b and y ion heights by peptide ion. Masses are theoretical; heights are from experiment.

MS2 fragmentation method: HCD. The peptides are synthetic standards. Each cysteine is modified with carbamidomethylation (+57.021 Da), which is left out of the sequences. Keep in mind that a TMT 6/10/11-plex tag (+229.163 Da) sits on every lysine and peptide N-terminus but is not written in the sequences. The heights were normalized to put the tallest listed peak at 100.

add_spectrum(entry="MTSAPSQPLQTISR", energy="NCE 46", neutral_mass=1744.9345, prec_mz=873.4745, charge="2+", ions=[(175.119, 55.0, "y1"), (262.151, 16.0, "y2"), (361.211, 72.0, "b1"), (375.235, 9.0, "y3"), (462.258, 58.0, "b2"), (476.283, 10.0, "y4"), (549.290, 81.0, "b3"), (604.341, 7.0, "y5"), (620.328, 100.0, "b4"), (717.380, 6.0, "b5"), (804.412, 15.0, "b6"), (814.478, 19.0, "y7"), (932.471, 20.0, "b7"), (942.537, 3.0, "y8"), (1029.569, 3.0, "y9"), (1126.621, 10.0, "y10"), (1197.659, 2.0, "y11"), (1284.691, 3.0, "y12"), (1571.830, 1.0, "b13")])

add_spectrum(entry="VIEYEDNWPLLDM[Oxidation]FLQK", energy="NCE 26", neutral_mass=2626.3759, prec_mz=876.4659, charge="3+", ions=[(329.239, 5.8, "b1"), (376.276, 42.3, "y1"), (442.323, 7.7, "b2"), (456.265, 1.9, "y5 2+"), (504.334, 53.9, "y2"), (570.320, 1.9, "y7 2+"), (571.365, 15.4, "b3"), (617.418, 40.4, "y3"), (675.389, 50.0, "y9 2+"), (734.429, 11.5, "b4"), (764.487, 23.1, "y4"), (768.428, 7.7, "y10 2+"), (863.471, 19.2, "b5"), (911.522, 15.4, "y5"), (978.498, 28.9, "b6"), (1026.549, 34.6, "y6"), (1092.541, 100.0, "b7"), (1093.537, 36.5, "y15 2+"), (1139.633, 19.2, "y7"), (1252.717, 9.6, "y8"), (1278.620, 82.7, "b8"), (1349.770, 30.8, "y9"), (1488.757, 13.5, "b10"), (1601.841, 3.8, "b11"), (1716.868, 1.9, "b12")])

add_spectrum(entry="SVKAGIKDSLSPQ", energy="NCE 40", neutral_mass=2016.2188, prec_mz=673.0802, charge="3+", ions=[(147.076, 36.0, "y1"), (244.129, 100.0, "y2"), (317.202, 10.0, "b1"), (331.161, 10.0, "y3"), (387.268, 6.0, "b3 2+"), (416.271, 7.0, "b2"), (422.786, 2.0, "b4 2+"), (451.297, 6.0, "b5 2+"), (507.839, 3.0, "b6 2+"), (686.468, 3.0, "b7 2+"), (743.982, 19.0, "b8 2+"), (787.498, 15.0, "b9 2+"), (801.485, 4.0, "y11 2+"), (844.040, 5.0, "b10 2+"), (887.556, 5.0, "b11 2+"), (901.587, 3.0, "b5"), (1003.562, 1.0, "y7"), (1014.671, 2.0, "b6"), (1173.668, 2.0, "y9")])

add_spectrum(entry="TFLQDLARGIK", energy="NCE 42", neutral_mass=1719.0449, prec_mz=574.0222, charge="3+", ions=[(331.218, 26.0, "b1"), (351.745, 4.0, "y4 2+"), (376.276, 43.0, "y1"), (387.263, 5.0, "y5 2+"), (443.805, 100.0, "y6 2+"), (478.286, 39.0, "b2"), (489.360, 13.0, "y2"), (501.319, 2.0, "y7 2+"), (546.381, 46.0, "y3"), (565.348, 7.0, "y8 2+"), (587.843, 10.0, "b8 2+"), (591.370, 34.0, "b3"), (616.353, 5.0, "b9 2+"), (621.890, 9.0, "y9 2+"), (672.896, 3.0, "b10 2+"), (695.424, 17.0, "y10 2+"), (702.482, 1.0, "y4"), (719.429, 11.0, "b4"), (834.456, 65.0, "b5"), (886.604, 2.0, "y6"), (947.540, 6.0, "b6"), (1018.577, 3.0, "b7"), (1129.689, 2.0, "y8"), (1242.773, 2.0, "y9")])